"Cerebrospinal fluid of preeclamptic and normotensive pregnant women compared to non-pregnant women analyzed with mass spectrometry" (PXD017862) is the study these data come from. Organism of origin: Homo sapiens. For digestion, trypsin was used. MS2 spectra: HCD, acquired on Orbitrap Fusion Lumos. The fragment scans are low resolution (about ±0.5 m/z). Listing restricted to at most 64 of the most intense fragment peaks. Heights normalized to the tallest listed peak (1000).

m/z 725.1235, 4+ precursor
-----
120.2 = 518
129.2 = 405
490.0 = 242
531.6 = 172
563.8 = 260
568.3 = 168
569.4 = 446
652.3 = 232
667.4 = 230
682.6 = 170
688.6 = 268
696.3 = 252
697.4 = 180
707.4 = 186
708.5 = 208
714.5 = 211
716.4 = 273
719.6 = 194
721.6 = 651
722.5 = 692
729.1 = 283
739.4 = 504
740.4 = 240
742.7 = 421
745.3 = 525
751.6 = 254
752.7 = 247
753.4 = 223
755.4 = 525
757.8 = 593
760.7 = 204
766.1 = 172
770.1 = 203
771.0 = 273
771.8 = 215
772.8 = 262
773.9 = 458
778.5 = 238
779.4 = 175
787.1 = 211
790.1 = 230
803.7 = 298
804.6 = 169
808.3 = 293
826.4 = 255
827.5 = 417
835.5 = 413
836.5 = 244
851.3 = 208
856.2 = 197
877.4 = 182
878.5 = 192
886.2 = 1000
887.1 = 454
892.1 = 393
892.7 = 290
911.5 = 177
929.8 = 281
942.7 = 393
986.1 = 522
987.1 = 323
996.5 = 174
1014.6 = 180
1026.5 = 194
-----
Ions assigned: 568.3 = y(5), 667.4 = y(6) +V, 778.5 = y(13)++, 835.5 = y(14)++ +N, 886.2 = y(15)++ +T, 942.7 = y(16)++ +I, 986.1 = y(17)++ +S, 569.4 = b(5), 739.4 = b(7) +LG, 1014.6 = b(10) +STS, 996.5 = b(10)-H2O, 719.6 = b(14)-H2O++, 129.2 = a(1) or y(1)-H2O, 682.6 = b(6) or b(19)+++, 120.2 = immonium F, 740.4 = b(7) iso1
Shortlist: {"RLIADLGSTSITNLGFRDNWVFC[Carbamidomethyl]GGK": 0.90}
Elemental formula: C128H201N37O38S
Source protein: Protein FAM3C (FAM3C, Q92520)
Species: Homo sapiens